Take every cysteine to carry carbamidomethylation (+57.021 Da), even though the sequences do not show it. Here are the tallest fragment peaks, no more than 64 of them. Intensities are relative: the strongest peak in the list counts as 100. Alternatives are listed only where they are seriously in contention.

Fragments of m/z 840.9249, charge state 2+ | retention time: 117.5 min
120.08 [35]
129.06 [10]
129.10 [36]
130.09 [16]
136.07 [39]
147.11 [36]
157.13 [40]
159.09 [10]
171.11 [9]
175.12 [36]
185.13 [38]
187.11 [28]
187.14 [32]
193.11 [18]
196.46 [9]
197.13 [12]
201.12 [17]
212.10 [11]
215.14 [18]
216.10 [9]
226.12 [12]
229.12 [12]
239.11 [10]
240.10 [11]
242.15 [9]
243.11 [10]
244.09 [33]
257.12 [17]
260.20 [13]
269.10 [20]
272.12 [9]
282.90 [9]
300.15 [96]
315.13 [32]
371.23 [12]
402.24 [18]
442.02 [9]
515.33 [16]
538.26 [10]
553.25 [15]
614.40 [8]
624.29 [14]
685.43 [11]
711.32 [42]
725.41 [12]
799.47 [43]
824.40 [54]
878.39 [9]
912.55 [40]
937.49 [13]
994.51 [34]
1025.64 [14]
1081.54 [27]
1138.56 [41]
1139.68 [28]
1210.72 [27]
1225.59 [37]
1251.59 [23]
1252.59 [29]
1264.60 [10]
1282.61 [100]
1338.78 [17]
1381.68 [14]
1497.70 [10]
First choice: ALDVGSGSGILSACFAR (prob. 99%)
Calculated monoisotopic mass: 1679.8301 Da; Precursor mass error: +3.1 ppm; Share of listed intensity explained: 47%; Bonds covered: 13 of 16; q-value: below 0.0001; Observed mass: 1679.835 Da; Order not fixed by the main ion series: A1-L2, C14-A16
Labelled peaks: immonium F 120.08, a2 157.13, int. GI 171.11, y1 175.12, b2 185.13, int. LS 201.12, int. LD 229.12, int. DVG 272.12, b3 300.15, int. SGIL 371.23, y4 553.25, y5 624.29, y6 711.32, y7 824.40, y8 937.49, y9 994.51, y10 1081.54, y11 1138.56, y12 1225.59, y13-H2O 1264.60, y13 1282.61, y14 1381.68
Likely co-fragmented peptide: TLQQANLLNAVIVQR [z=2] - b2 215.14, y3 402.24, y4 515.33, y5 614.40, y6 685.43, y7 799.47, y8 912.55, y9 1025.64, y10 1139.68, y11 1210.72, y12 1338.78

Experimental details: Biological source: Sparus aurata. Sample details: material: skin mucus; treatment: hypoxia. Digestion protease: trypsin. Acquired on Q Exactive.